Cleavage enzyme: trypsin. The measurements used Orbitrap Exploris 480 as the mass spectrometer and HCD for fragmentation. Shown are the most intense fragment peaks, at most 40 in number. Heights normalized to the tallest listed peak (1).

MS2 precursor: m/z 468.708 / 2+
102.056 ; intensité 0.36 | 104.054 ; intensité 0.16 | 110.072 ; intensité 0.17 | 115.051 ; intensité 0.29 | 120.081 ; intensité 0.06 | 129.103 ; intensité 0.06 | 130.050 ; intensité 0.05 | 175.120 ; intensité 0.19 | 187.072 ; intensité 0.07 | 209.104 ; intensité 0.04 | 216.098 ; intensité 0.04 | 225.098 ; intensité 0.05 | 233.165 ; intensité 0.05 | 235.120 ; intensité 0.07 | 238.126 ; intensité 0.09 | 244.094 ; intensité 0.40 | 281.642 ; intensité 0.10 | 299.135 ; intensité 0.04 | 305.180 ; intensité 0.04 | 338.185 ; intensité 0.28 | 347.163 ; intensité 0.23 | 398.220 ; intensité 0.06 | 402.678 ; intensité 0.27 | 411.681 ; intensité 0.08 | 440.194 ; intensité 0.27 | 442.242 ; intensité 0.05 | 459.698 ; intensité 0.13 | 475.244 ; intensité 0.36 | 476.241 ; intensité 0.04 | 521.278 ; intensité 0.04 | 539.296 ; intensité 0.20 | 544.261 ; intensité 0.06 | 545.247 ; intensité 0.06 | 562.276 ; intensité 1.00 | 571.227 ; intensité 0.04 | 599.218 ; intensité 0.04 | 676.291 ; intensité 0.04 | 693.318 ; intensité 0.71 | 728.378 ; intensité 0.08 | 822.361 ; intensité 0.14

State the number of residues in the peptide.
Number of residues: 8.

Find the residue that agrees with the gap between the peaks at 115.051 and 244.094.
The gap is 129.043, which matches glutamate (E), residue mass 129.043.

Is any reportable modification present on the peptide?
No, none.

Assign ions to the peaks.
175.120,y1
338.185,y2
475.244,y3
562.276,y4
281.642,y4(2+)
693.318,y5
347.163,y5(2+)
822.361,y6
411.681,y6(2+)
440.194,y7(2+)
115.051,b2
244.094,b3
544.261,y4-18
545.247,y4-17
676.291,y5-17
402.678,y6-18(2+)
216.098,a3
459.698,prec-18(2+)
187.072,internal GE
225.098,internal SH
102.056,imm(E)
104.054,imm(M)
110.072,imm(H)

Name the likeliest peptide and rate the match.
GGEMSHYR
How sure: 99%
Other contenders: nothing close

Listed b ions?
b2 and b3.

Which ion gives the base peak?
At m/z 562.276 the ion is y4, which denotes the last 4 residues (SHYR), charge 1+.